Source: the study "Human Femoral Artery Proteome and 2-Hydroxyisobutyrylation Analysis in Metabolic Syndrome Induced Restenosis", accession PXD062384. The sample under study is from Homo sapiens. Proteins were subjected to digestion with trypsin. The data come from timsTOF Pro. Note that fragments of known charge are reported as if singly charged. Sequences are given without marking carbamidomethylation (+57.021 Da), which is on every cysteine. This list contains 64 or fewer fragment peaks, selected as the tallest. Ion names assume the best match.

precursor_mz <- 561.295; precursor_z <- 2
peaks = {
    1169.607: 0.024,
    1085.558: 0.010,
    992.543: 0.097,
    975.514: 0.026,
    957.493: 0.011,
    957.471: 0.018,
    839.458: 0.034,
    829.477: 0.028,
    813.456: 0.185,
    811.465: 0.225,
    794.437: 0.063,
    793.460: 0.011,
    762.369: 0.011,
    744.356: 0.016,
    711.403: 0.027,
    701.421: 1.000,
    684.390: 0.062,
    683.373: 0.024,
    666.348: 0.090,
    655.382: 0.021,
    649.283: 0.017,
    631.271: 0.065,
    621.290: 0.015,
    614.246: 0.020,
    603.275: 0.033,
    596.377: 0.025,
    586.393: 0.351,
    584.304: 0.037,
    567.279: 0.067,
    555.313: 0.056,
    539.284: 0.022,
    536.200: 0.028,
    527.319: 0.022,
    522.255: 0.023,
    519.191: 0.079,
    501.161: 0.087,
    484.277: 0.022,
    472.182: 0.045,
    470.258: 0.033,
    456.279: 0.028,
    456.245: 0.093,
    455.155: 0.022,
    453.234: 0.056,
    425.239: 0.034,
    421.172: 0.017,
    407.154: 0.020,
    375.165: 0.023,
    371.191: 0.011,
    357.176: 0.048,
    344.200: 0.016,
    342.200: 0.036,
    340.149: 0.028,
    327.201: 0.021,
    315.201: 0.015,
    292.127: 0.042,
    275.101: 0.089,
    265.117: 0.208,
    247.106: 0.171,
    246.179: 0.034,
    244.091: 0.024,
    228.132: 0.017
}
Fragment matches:
y2+ +VK 246.179
y5+ +LLN 586.393
y6+ +D 701.421
y7+ +Q 829.477
y8+ +Y 992.543
b3+ +EYQ 421.172
b4+ +D 536.200
b5+ +L 649.283
b6+ +L 762.369
y4-NH3+ 456.279
y6-NH3+ 684.390
y7-H2O+ 811.465
y8-NH3+ 975.514
b2-H2O+ 275.101
b5-H2O+ 631.271
b6-H2O+ 744.356
b8-H2O+ 957.471
a2+ 265.117
a5+ 621.290
internal-QD 244.091
internal-YQ 292.127
internal-LNV 327.201
internal-DLL 342.200
internal-QDL 357.176
internal-YQD 407.154
internal-DLLN 456.245
internal-QDLL 470.258
Peptide candidates: {"EYQDLLNVK": "99%"}
Formula: C50H80N12O17
Calculated mass: 1120.5764 Da
Share of listed intensity explained: 65%
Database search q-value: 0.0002
Precursor neutral mass: 1120.575 Da
Stretches of unproven order: V8-K9